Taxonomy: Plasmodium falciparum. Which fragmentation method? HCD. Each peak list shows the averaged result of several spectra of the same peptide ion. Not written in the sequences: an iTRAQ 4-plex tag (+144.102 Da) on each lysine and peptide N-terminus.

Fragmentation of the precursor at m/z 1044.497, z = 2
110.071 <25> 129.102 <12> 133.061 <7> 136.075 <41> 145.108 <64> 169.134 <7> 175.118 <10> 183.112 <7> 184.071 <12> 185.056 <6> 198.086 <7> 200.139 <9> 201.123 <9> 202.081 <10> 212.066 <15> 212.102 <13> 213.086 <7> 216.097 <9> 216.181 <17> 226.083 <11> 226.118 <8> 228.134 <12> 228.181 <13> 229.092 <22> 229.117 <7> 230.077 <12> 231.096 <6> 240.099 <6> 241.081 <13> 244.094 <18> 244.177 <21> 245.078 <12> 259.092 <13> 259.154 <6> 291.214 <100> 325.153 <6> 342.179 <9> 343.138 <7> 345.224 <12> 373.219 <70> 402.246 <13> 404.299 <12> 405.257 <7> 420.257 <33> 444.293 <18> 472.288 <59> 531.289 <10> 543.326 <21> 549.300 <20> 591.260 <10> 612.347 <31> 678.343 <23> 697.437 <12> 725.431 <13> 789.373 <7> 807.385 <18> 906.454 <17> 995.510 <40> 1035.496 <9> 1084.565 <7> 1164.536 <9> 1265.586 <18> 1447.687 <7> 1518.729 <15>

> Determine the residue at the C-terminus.
K, that is, lysine.

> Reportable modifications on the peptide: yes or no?
Yes (phosphorylation on S5).

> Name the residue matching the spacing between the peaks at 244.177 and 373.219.
The gap equals 129.042 and corresponds to glutamate (E), which has a residue mass of 129.043.

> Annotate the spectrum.
- y1, 291.214
- y2, 420.257
- y3, 549.300
- y4, 678.343
- y5, 807.385
- y6, 906.454
- y7, 1035.496
- y8, 1164.536
- y9, 1265.586
- b1, 244.177
- b2, 373.219
- b3, 472.288
- b4, 543.326
- y2-H2O, 402.246
- y3-H2O, 531.289
- y5-H2O, 789.373
- y11-H3PO4, 1447.687
- y12-H3PO4, 1518.729
- b5-H3PO4, 612.347
- b6-H3PO4, 725.431
- b9-H3PO4, 1084.565
- a1, 216.181
- a2, 345.224
- a3, 444.293
- prec-H3PO4^2+, 995.510
- EV-CO internal, 201.123
- TE-H2O internal, 213.086
- EV internal, 229.117
- TE internal, 231.096
- EE-H2O internal, 241.081
- EE internal, 259.092
- cleaved tag, 145.108

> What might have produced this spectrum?
VEVAS[+79.9663]ITEEVEEEEK
Est. probability: 0.98

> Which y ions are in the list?
y1, y2, y3, y4, y5, y6, y7, y8 and y9.

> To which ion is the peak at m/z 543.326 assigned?
What appears at m/z 543.326 is b4, namely the first 4 residues (VEVA), charge 1+.

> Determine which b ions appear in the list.
b1, b2, b3 and b4.